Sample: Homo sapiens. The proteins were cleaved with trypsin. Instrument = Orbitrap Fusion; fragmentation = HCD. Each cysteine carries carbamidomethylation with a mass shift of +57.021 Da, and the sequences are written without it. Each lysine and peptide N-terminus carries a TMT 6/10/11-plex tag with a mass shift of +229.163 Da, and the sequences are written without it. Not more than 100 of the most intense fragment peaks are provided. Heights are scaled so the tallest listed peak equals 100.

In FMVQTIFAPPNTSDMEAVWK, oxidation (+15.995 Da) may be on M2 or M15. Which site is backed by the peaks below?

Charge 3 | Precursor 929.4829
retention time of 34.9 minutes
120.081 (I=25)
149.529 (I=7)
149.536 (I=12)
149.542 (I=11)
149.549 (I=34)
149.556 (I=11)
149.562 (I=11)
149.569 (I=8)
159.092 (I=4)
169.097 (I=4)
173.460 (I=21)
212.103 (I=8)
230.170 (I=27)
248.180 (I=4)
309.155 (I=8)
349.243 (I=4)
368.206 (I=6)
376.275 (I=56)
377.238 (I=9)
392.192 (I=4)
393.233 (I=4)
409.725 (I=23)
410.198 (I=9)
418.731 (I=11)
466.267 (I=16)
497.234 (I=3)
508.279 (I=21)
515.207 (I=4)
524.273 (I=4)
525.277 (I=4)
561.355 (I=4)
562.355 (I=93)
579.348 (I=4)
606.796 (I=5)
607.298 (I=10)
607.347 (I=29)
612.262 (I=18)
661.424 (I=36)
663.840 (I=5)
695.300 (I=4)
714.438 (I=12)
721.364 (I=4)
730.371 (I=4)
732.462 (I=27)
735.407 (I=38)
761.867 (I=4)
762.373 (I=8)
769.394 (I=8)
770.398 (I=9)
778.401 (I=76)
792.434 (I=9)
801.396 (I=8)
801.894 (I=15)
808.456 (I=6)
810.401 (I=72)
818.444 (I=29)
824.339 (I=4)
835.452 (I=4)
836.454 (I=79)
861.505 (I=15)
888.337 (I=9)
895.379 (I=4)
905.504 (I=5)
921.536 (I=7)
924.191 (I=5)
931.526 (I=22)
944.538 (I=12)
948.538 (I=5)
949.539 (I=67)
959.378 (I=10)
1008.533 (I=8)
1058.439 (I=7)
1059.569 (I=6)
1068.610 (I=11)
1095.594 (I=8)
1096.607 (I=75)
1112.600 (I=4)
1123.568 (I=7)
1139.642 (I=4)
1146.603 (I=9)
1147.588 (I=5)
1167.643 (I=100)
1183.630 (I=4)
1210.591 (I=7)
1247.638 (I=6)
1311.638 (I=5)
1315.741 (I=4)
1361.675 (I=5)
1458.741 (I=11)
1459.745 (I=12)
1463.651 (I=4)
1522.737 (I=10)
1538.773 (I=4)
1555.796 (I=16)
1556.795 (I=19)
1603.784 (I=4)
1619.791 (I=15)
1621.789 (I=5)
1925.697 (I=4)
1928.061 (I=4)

With the modification at M15, the peptide reads FMVQTIFAPPNTSDM(ox)EAVWK. Placement on M15 fits b5 at 836.454, b7 at 1096.607 and b8 at 1167.643; placement on M2 does not.

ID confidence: 0.99
Annotation: 120.081 [Imm-F]; 159.092 [Imm-W]; 169.097 [internal AP]; 212.103 [internal PN]; 230.170 [whole tag]; 309.155 [internal PPN]; 349.243 [a1]; 376.275 [y1]; 377.238 [b1]; 497.234 [internal PPNTS]; 508.279 [b2]; 515.207 [internal PNTSD]; 562.355 [y2]; 579.348 [a3]; 607.347 [b3]; 612.262 [internal PPNTSD]; 661.424 [y3]; 732.462 [y4]; 735.407 [b4]; 761.867 [y11²⁺]; 778.401 [y12-CH4SO²⁺]; 801.396 [y12-H2O²⁺]; 801.894 [y12-NH3²⁺]; 808.456 [a5]; 810.401 [y12²⁺]; 818.444 [b5-H2O]; 836.454 [b5]; 861.505 [y5]; 921.536 [a6]; 931.526 [b6-H2O]; 944.538 [y6-CH4SO]; 949.539 [b6]; 1008.533 [y6]; 1059.569 [y7-CH4SO]; 1068.610 [a7]; 1096.607 [b7]; 1123.568 [y7]; 1139.642 [a8]; 1146.603 [y8-CH4SO]; 1167.643 [b8]; 1210.591 [y8]; 1311.638 [y9]; 1458.741 [y11-CH4SO]; 1459.745 [y11-CH4SO isotope]; 1522.737 [y11]; 1555.796 [y12-CH4SO]; 1556.795 [y12-CH4SO isotope]; 1619.791 [y12]